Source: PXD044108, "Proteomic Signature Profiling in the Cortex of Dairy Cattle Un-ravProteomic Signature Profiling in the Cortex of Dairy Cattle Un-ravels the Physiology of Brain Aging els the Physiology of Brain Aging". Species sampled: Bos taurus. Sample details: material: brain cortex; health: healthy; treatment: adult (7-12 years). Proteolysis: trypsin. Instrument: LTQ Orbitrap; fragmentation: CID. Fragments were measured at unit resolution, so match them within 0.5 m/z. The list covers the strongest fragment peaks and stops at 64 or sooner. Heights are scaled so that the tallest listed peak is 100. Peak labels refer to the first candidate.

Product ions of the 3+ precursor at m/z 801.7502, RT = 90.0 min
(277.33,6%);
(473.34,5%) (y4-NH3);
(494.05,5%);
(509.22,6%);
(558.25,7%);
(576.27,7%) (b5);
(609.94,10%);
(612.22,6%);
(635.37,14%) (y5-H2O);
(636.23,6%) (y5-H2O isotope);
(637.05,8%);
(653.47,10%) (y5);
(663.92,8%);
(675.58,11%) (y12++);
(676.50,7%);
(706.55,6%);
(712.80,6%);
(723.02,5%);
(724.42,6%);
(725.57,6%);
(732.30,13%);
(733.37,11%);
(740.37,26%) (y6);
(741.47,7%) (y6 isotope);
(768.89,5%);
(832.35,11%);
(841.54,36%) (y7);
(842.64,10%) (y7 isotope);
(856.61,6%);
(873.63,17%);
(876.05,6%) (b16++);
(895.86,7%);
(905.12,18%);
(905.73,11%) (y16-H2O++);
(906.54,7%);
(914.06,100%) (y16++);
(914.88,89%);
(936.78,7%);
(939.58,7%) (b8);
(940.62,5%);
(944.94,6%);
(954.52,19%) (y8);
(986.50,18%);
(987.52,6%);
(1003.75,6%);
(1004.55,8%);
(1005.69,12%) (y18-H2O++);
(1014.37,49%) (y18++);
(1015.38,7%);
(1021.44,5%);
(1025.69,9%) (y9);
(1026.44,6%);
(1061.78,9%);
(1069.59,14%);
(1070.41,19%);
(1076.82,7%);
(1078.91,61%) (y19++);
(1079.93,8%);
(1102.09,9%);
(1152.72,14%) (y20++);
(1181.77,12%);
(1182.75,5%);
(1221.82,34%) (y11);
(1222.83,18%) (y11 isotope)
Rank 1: VFESLPHEN[Deamidated]KPVALTSYQTNK (65%)
Measured neutral mass: 2402.229 Da